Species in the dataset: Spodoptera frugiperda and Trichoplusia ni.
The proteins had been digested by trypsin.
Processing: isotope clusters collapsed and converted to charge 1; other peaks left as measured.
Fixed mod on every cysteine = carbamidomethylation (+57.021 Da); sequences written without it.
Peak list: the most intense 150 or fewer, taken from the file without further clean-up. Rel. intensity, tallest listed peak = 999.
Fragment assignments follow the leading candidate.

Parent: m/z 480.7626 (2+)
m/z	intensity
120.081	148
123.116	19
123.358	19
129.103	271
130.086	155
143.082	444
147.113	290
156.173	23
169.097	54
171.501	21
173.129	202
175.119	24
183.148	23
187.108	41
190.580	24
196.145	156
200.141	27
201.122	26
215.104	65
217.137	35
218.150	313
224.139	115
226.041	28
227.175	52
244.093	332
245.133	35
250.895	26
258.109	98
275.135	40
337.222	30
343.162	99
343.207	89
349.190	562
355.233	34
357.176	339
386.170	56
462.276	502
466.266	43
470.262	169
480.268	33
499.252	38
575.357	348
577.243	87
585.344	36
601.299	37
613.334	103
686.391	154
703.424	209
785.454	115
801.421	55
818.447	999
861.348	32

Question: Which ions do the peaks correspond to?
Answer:
m/z 147.113: y1
m/z 218.150: y2
m/z 349.190: y3
m/z 462.276: y4
m/z 575.357: y5
m/z 703.424: y6
m/z 818.447: y7
m/z 143.082: b1
m/z 258.109: b2
m/z 386.170: b3
m/z 499.252: b4
m/z 129.103: y1-H2O
m/z 130.086: y1-NH3
m/z 200.141: y2-H2O
m/z 201.122: y2-NH3
m/z 686.391: y6-NH3
m/z 801.421: y7-NH3
m/z 217.137: int. IM-CO
m/z 227.175: int. II
m/z 244.093: int. DQ
m/z 245.133: int. IM
m/z 355.233: int. QII
m/z 357.176: int. DQI
m/z 470.262: int. DQII

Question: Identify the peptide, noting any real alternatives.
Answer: (carb)-VDQIIMAK 0.85

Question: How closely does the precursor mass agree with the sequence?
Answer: Referenced to the computed m/z of 480.7628, the error is -0.4 ppm.

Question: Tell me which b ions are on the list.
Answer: b1, b2, b3 and b4.

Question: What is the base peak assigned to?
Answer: mz=818.447; ion=y7; description=the last 7 residues (DQIIMAK), charge 1+

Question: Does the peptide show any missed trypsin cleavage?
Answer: None present.